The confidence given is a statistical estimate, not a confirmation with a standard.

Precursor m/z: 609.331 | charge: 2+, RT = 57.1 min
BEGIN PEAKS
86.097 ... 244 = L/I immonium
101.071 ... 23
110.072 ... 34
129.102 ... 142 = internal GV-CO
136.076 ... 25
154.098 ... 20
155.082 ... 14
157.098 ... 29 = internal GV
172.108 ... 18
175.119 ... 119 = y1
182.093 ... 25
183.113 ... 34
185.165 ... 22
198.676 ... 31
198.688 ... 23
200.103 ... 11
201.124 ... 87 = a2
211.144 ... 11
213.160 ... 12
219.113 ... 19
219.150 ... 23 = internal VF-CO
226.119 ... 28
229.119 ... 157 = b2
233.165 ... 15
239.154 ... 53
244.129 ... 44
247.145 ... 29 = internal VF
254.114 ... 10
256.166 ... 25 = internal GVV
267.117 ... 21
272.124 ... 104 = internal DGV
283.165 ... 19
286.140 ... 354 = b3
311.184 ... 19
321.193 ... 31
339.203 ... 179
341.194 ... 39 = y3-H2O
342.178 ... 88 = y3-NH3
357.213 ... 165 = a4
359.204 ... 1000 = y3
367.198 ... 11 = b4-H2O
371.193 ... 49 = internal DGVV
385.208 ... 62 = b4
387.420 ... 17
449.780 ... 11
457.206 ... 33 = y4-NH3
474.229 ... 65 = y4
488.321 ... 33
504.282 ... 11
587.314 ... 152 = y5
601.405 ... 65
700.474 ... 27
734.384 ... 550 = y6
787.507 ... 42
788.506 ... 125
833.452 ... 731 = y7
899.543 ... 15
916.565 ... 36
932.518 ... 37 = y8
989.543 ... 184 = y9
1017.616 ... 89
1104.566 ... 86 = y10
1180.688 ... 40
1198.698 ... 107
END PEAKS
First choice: LDGVVFIDPSR, 99%
PTMs: none | Molecular formula: C55H88N14O17 | Monoisotopic mass: 1216.6452 Da | Share of listed intensity explained: 77% | Backbone bonds with an ion: 9 of 10 | Source protein: Aminopeptidase P family protein (FUT82_13130, A0A0B7GR24) | Order not shown by the fragments: P9-S10

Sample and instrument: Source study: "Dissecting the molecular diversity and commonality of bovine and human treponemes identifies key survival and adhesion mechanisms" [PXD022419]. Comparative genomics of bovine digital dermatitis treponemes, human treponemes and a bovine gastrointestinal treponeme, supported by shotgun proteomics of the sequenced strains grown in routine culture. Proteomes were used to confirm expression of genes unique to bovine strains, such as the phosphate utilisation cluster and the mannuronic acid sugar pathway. Recorded for this sample: organism: Treponema phagedenis; material: cell pellet. Protease for the digest: trypsin. The instrument was Q Exactive.